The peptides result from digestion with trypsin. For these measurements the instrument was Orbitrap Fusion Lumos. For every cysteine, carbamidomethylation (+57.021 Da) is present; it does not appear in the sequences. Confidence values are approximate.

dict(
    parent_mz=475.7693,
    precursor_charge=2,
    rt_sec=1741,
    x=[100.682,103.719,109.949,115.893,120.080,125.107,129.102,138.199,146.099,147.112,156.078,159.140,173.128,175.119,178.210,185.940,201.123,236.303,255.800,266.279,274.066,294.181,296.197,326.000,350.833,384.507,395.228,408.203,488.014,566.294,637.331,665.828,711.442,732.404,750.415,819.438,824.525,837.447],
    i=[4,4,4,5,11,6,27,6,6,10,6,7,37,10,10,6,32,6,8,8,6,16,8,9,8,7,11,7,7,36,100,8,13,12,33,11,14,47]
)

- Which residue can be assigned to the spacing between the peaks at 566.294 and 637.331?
  Observed 71.037, residue mass 71.037, matched to alanine (A).

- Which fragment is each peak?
    147.112 y1
  294.181 y2
  395.228 y3
  566.294 y5
  637.331 y6
  750.415 y7
  837.447 y8
  201.123 b2
  129.102 y1-18
  732.404 y7-18
  819.438 y8-18
  296.197 b3-18
  173.128 a2
  120.080 imm. F

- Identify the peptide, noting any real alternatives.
  LSIAGNTFK [0.99]

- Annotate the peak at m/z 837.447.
  m/z 837.447 is identified as y8, representing the last 8 residues (SIAGNTFK), charge 1+.